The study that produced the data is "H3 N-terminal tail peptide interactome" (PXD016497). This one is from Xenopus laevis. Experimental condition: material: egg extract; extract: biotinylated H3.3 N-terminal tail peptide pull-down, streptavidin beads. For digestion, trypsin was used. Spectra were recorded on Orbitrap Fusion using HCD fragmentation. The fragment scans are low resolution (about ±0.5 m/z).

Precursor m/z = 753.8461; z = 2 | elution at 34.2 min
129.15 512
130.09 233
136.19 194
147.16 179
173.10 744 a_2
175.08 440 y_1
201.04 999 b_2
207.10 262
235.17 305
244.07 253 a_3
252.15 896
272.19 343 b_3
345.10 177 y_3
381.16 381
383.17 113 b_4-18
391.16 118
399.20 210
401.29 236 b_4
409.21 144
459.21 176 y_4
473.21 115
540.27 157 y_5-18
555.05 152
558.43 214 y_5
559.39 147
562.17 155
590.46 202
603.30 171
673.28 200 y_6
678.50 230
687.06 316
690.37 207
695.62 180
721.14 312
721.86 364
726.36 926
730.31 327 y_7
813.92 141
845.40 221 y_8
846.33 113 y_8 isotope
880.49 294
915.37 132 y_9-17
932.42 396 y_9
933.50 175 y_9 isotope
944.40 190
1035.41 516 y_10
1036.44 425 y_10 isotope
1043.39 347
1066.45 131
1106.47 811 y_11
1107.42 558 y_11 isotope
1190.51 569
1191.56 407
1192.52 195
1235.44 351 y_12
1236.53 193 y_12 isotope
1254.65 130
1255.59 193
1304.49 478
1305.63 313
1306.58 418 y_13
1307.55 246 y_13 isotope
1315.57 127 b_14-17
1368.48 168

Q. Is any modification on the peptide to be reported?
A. The answer is no.

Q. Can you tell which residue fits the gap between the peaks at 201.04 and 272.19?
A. The interval measures 71.15 and matches alanine (A), residue mass 71.04.

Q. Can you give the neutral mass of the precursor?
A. Result 1505.678 Da; calc: (m/z − 1.00728) × 2.

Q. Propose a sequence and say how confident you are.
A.
#1 SLAEACSDGDVNAVR (prob. 0.99)